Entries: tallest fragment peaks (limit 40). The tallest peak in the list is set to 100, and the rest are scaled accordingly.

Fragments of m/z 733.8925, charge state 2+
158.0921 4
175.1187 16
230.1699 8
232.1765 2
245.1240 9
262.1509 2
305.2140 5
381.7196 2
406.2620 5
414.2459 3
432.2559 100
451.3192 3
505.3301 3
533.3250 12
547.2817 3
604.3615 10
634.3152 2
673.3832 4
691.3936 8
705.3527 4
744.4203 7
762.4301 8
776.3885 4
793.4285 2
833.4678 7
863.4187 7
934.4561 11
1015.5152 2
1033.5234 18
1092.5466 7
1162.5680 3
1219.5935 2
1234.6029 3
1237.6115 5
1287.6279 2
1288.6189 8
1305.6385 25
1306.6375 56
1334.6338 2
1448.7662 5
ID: [TMTpro]-EVASAASDGLSR [almost certain, 99%]
Mods: a TMTpro tag on the N-terminus
Matched intensity: 67%
Bond coverage: 11 of 11
Organism: Mus musculus
Stretches of unproven order: none
Explained peaks: 158.0921 [y(1)-NH3], 175.1187 [y(1)], 245.1240 [y(2)-NH3], 262.1509 [y(2)], 305.2140 [whole tag], 406.2620 [a(1)], 414.2459 [y(4)-H2O], 432.2559 [y(4)], 505.3301 [a(2)], 533.3250 [b(2)], 547.2817 [y(5)], 604.3615 [b(3)], 634.3152 [y(6)], 673.3832 [b(4)-H2O], 691.3936 [b(4)], 705.3527 [y(7)], 744.4203 [b(5)-H2O], 762.4301 [b(5)], 776.3885 [y(8)], 833.4678 [b(6)], 863.4187 [y(9)], 934.4561 [y(10)], 1015.5152 [y(11)-H2O], 1033.5234 [y(11)], 1092.5466 [b(9)]

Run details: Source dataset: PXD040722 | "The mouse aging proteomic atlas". The biological material was derived from Mus musculus. Experimental condition: strain: C57BL/6J; genotype: wild type; mixed in run: ages 6, 15, 24 and 30 months. The peptides come from proteins digested with trypsin. The data come from Orbitrap Fusion Lumos.